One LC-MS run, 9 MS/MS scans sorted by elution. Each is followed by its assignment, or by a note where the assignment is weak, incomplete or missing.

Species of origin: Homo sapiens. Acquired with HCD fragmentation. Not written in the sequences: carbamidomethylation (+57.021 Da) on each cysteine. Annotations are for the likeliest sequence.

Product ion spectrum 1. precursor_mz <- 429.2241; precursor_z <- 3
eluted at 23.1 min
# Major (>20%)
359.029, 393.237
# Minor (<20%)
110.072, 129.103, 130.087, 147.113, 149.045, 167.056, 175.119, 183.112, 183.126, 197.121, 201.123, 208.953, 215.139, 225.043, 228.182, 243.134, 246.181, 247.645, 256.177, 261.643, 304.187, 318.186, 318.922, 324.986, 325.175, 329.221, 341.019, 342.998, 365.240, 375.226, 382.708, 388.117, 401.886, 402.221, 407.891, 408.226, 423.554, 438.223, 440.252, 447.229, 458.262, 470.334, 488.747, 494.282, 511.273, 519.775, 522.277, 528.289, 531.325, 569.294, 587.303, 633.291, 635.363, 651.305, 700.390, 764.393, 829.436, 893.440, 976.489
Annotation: 147.113: y1 +K, 246.181: y2 +V, 651.305: y5 +EEM(+15.99), 256.177: b2 +RV, 393.237: b3 +H, 197.121: b3²⁺, 522.277: b4 +E, 261.643: b4²⁺, 635.363: b5 +L, 318.186: b5²⁺, 382.708: b6²⁺ +E, 893.440: b7 +E, 447.229: b7²⁺, 129.103: y1-H2O, 130.087: y1-NH3, 329.221: y3-CH4SO, 458.262: y4-CH4SO, 587.303: y5-CH4SO, 633.291: y5-H2O, 700.390: y6-CH4SO, 829.436: y7-CH4SO, 375.226: b3-H2O, 438.223: b7-H2O²⁺, 976.489: b8-CH4SO, 228.182: a2, 365.240: a3, 494.282: a4, 407.891: p-CH4SO³⁺, 423.554: p-NH3³⁺, 110.072: imm H, 408.226: p-CH4SO³⁺ M+1
Potential peptides:
1) RVHELEEM(+15.99)VK (high)
Elemental formula: C54H92N16O18S; Order not shown by the fragments: R1-V2

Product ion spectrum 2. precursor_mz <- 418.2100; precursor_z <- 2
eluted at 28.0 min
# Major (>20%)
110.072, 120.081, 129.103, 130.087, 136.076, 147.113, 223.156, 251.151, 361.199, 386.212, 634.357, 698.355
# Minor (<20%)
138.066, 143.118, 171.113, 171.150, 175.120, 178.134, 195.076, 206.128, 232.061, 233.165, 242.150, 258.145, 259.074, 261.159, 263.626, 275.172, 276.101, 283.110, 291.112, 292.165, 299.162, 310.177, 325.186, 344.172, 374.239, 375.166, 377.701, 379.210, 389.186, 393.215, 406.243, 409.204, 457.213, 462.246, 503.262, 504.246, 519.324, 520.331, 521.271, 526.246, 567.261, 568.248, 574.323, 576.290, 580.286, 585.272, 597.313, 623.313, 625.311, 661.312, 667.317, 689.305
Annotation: 147.113: y1 +K, 310.177: y2 +Y, 457.213: y3 +M(+15.99), 585.272: y4 +Q, 698.355: y5 +L, 251.151: b2 +HL, 379.210: b3 +Q, 526.246: b4 +M(+15.99), 263.626: b4²⁺, 689.305: b5 +Y, 129.103: y1-H2O, 130.087: y1-NH3, 292.165: y2-H2O, 393.215: y3-CH4SO, 521.271: y4-CH4SO, 567.261: y4-H2O, 568.248: y4-NH3, 634.357: y5-CH4SO, 361.199: b3-H2O, 462.246: b4-CH4SO, 625.311: b5-CH4SO, 223.156: a2, 661.312: a5, 386.212: p-CH4SO²⁺, 409.204: p-H2O²⁺, 242.150: int(LQ), 276.101: int(QM(+15.99)), 389.186: int(LQM(+15.99)), 110.072: imm H, 136.076: imm Y
Potential peptides:
1) HLQM(+15.99)YK (high)
Elemental formula: C37H58N10O10S; Order not shown by the fragments: none

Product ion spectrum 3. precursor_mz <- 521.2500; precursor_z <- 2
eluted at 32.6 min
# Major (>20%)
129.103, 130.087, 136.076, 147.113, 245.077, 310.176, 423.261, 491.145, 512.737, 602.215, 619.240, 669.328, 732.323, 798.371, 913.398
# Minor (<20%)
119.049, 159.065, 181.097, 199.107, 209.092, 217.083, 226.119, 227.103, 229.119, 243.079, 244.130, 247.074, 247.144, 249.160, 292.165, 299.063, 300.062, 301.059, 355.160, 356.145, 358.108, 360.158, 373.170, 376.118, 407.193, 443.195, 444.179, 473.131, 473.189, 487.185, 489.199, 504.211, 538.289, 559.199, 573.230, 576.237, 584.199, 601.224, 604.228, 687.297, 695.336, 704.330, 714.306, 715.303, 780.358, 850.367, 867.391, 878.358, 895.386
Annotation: 147.113: y1 +K, 310.176: y2 +Y, 423.261: y3 +L, 538.289: y4 +D, 669.328: y5 +M, 798.371: y6 +E, 913.398: y7 +D, 244.130: b2 +KD, 373.170: b3 +E, 504.211: b4 +M, 619.240: b5 +D, 732.323: b6 +L, 895.386: b7 +Y, 129.103: y1-H2O, 130.087: y1-NH3, 292.165: y2-H2O, 780.358: y6-H2O, 226.119: b2-H2O, 227.103: b2-NH3, 355.160: b3-H2O, 356.145: b3-NH3, 487.185: b4-NH3, 601.224: b5-H2O, 602.215: b5-NH3, 714.306: b6-H2O, 715.303: b6-NH3, 878.358: b7-NH3, 704.330: a6, 867.391: a7, 512.737: p-NH3²⁺, 217.083: int(DE-CO), 229.119: int(DL), 245.077: int(DE), 247.074: int(MD), 358.108: int(DEM-H2O), 360.158: int(MDL), 376.118: int(DEM), 489.199: int(EMDL), 491.145: int(DEMD), 136.076: imm Y
Potential peptides:
1) KDEMDLYK (high)
Elemental formula: C45H72N10O16S; Order not shown by the fragments: none

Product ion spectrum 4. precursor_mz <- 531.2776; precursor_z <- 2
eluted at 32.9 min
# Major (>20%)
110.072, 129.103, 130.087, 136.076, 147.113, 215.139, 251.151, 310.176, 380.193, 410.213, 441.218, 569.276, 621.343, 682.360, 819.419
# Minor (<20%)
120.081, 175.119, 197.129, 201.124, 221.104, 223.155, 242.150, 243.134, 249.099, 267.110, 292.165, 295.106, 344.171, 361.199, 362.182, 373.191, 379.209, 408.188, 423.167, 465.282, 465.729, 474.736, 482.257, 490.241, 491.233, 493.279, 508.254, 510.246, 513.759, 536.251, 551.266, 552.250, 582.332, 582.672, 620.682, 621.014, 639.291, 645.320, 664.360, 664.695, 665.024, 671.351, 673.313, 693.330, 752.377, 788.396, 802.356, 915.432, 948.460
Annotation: 147.113: y1 +K, 310.176: y2 +Y, 441.218: y3 +M, 569.276: y4 +Q, 682.360: y5 +L, 819.419: y6 +H, 410.213: y6²⁺, 948.460: y7 +E, 474.736: y7²⁺, 243.134: b2 +LE, 380.193: b3 +H, 493.279: b4 +L, 752.377: b6 +QM, 915.432: b7 +Y, 129.103: y1-H2O, 130.087: y1-NH3, 292.165: y2-H2O, 551.266: y4-H2O, 552.250: y4-NH3, 465.729: y7-H2O²⁺, 362.182: b3-H2O, 215.139: a2, 465.282: a4, 223.155: int(HL-CO), 242.150: int(LQ), 249.099: int(EH-H2O), 251.151: int(HL), 267.110: int(EH), 373.191: int(LQM), 379.209: int(HLQ), 508.254: int(EHLQ), 510.246: int(HLQM), 536.251: int(LQMY), 110.072: imm H, 136.076: imm Y
Potential peptides:
1) LEHLQMYK (high)
Elemental formula: C48H76N12O13S; Order not shown by the fragments: none

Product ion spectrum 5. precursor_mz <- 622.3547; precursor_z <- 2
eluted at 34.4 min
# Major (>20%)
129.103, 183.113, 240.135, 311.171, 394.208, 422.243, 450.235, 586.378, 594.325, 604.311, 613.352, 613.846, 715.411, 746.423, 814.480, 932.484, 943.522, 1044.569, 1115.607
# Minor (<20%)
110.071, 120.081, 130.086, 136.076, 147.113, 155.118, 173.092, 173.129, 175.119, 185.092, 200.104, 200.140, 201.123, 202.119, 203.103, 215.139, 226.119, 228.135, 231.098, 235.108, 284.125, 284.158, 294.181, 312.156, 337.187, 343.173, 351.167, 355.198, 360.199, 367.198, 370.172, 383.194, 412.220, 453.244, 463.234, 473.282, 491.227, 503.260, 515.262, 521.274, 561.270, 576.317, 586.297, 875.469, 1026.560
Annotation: 175.119: y1 +R, 360.199: y3 +NA, 473.282: y4 +L, 715.411: y6 +EL, 814.480: y7 +V, 943.522: y8 +E, 1044.569: y9 +T, 1115.607: y10 +A, 200.140: b2 +KA, 343.173: y3-NH3, 1026.560: y9-H2O, 183.113: b2-NH3, 284.158: b3-NH3, 412.220: b4-H2O, 613.352: p-H2O²⁺, 613.846: p-NH3²⁺
Potential peptides:
1) KATEVELLNAR (high)
Elemental formula: C53H94N16O18; Order not shown by the fragments: E6-L7, N9-A10

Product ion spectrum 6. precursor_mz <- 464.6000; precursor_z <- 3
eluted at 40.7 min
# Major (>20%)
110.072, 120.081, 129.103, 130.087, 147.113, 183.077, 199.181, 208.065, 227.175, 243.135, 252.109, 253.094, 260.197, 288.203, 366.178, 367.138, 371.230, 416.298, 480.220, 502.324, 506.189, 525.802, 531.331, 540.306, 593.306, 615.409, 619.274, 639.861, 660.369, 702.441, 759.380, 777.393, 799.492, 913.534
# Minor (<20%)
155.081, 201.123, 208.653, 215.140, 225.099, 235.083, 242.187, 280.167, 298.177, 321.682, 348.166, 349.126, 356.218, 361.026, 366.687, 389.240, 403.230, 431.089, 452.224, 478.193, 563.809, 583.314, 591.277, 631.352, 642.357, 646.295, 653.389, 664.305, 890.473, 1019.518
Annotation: 147.113: y1 +K, 260.197: y2 +I, 389.240: y3 +E, 502.324: y4 +L, 615.409: y5 +I, 702.441: y6 +S, 799.492: y7 +P, 913.534: y8 +N, 525.802: y9²⁺ +H, 583.314: y10²⁺ +D, 639.861: y11²⁺ +L, 227.175: b2 +IL, 593.306: b5 +DHN, 777.393: b7 +PS, 890.473: b8 +I, 129.103: y1-H2O, 130.087: y1-NH3, 242.187: y2-H2O, 371.230: y3-H2O, 631.352: y11-NH3²⁺, 759.380: b7-H2O, 199.181: a2, 201.123: int(SI), 215.140: int(LE-CO), 225.099: int(DH-CO), 243.135: int(LE), 252.109: int(HN), 253.094: int(DH), 280.167: int(PSI-H2O), 298.177: int(PSI), 356.218: int(ILE), 366.178: int(LDH), 367.138: int(DHN), 480.220: int(LDHN), 540.306: int(PSILE), 653.389: int(PSILEI), 110.072: imm H
Potential peptides:
1) ILDHNPSILEIK (high)
Elemental formula: C63H106N16O19; Order not shown by the fragments: none

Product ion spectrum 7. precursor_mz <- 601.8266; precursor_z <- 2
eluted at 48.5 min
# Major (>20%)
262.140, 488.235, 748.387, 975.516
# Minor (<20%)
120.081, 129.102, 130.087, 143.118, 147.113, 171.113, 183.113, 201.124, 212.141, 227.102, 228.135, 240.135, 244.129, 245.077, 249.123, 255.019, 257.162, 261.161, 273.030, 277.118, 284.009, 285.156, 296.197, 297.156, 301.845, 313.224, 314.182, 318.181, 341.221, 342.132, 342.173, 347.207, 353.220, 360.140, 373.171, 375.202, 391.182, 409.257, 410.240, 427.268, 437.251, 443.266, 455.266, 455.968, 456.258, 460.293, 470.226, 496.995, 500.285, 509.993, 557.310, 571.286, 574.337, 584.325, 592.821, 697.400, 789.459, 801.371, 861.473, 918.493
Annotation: 147.113: y1 +K, 262.140: y2 +D, 391.182: y3 +E, 488.235: y4 +P, 748.387: y6 +FL, 861.473: y7 +L, 918.493: y8 +G, 975.516: y9 +G, 228.135: b3 +GGL, 285.156: b4 +G, 455.266: b6 +GL, 129.102: y1-H2O, 130.087: y1-NH3, 244.129: y2-H2O, 373.171: y3-H2O, 470.226: y4-H2O, 437.251: b6-H2O, 584.325: b7-H2O, 697.400: b8-H2O, 257.162: a4, 427.268: a6, 592.821: p-H2O²⁺, 143.118: int(GL-CO), 171.113: int(GL), 227.102: int(PE), 245.077: int(ED), 261.161: int(LF), 318.181: int(GLF), 341.221: int(LGGL), 342.132: int(PED), 375.202: int(GGLF), 120.081: imm F
Potential peptides:
1) GGLGGLFLPEDK (high)
Elemental formula: C55H87N13O17; Order not shown by the fragments: G1-L3, F7-L8

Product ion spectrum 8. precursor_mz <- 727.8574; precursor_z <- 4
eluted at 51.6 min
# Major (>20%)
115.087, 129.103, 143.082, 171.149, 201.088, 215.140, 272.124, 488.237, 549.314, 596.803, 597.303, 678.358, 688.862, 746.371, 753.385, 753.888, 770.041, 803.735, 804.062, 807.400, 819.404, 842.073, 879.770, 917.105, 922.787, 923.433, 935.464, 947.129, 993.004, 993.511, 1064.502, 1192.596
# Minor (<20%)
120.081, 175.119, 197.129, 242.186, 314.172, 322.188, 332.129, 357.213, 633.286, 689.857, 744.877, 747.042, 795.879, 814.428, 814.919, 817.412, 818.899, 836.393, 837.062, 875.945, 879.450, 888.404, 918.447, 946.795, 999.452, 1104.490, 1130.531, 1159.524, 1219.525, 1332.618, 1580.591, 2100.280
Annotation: 175.119: y1 +R, 322.188: y2 +F, 549.314: y4 +IN, 678.358: y5 +E, 807.400: y6 +E, 935.464: y7 +Q, 1064.502: y8 +E, 1192.596: y9 +K, 596.803: y9²⁺, 688.862: y11²⁺ +AL, 753.385: y12²⁺ +E, 818.899: y13²⁺ +M, 746.371: y18³⁺, 770.041: y19³⁺ +A, 803.735: y20³⁺ +T, 842.073: y21³⁺ +D, 879.770: y22³⁺ +I, 922.787: y23³⁺ +E, 143.082: b2 +AA, 272.124: b3 +E, 1159.524: b11, 744.877: y12-NH3²⁺, 115.087: a2, 201.088: int(AE), 242.186: int(LK), 314.172: int(AEI), 332.129: int(MEA), 120.081: imm F, 597.303: y9²⁺ M+1, 753.888: y12²⁺ M+1
Potential peptides:
1) AAEIDTASRDELMEALKEQEEINFR (high)
Elemental formula: C122H198N34O46S; Order not shown by the fragments: S8-E11, A15-L16, I22-N23

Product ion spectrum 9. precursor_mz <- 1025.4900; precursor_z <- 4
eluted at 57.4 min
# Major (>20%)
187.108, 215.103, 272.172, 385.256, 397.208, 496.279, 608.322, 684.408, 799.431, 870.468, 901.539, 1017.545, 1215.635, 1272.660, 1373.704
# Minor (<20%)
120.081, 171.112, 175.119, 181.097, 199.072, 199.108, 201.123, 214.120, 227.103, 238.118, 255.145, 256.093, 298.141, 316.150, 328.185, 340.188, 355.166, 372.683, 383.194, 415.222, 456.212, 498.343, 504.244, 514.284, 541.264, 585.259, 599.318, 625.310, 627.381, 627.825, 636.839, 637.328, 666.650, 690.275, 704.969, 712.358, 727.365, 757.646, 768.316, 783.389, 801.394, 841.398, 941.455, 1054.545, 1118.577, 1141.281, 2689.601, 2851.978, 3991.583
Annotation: 175.119: y1 +R, 272.172: y2 +P, 385.256: y3 +I, 498.343: y4 +L, 627.381: y5 +E, 684.408: y6 +G, 799.431: y7 +D, 870.468: y8 +A, 1017.545: y9 +F, 1118.577: y10 +T, 1215.635: y11 +P, 608.322: y11²⁺, 1272.660: y12 +G, 636.839: y12²⁺, 1373.704: y13 +T, 255.145: y2-NH3, 599.318: y11-H2O²⁺, 627.825: y12-H2O²⁺, 171.112: int(PT-CO), 181.097: int(PT-H2O), 187.108: int(SV), 199.108: int(PT), 201.123: int(LS), 227.103: int(PE), 298.141: int(APE), 316.150: int(SVE), 340.188: int(PEI), 120.081: imm F
Potential peptides:
1) VLSVESAGTLPCAPEIPDCVEQGSEVTGPTFADGELIPR at M+1 (low)
2) VLSVESAGTLPCAPEIPDCVEQ(+0.98)GSEVTGPTFADGELIPR (low)
Deamidation and a 13C precursor both add about 1 Da.